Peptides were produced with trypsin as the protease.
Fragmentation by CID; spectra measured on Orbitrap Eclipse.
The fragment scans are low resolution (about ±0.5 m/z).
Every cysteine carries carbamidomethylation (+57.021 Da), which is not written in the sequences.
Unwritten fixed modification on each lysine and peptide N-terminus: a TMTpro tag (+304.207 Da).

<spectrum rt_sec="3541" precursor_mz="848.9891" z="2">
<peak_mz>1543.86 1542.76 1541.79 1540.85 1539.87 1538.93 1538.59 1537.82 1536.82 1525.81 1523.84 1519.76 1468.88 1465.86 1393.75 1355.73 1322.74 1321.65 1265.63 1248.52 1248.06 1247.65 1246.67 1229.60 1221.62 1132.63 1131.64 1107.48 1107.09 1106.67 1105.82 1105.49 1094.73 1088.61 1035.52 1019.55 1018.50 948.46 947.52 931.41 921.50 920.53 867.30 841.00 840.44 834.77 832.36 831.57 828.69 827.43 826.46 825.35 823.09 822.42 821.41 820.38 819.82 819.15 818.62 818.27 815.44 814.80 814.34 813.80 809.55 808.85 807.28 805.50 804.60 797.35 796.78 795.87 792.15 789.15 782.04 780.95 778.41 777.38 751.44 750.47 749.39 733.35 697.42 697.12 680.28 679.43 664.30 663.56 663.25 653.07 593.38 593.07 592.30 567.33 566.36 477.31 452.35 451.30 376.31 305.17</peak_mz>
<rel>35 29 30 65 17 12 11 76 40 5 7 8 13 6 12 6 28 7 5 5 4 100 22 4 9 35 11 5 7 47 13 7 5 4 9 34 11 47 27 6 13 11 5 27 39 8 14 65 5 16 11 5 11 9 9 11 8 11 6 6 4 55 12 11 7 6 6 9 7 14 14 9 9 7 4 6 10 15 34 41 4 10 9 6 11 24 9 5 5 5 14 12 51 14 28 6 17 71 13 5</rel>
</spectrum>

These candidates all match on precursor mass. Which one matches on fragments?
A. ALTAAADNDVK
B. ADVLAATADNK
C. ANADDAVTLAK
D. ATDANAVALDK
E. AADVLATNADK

Selected: D, ATDANAVALDK.

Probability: 0.99
Identified fragments:
y1 +K: 451.30
y2 +D: 566.36
y3 +L: 679.43
y4 +A: 750.47
y6 +AV: 920.53
y10: 1321.65
b1 +A: 376.31
b2 +T: 477.31
b3 +D: 592.30
b4 +A: 663.25
b5 +N: 777.38
b7 +AV: 947.52
b8 +A: 1018.50
b9 +L: 1131.64
b10 +D: 1246.67
y4-NH3: 733.35
y8-NH3: 1088.61
b10-NH3: 1229.60
a5: 749.39
precursor-H2O++: 840.44
y1 iso1: 452.35
y2 iso1: 567.33
y3 iso1: 680.28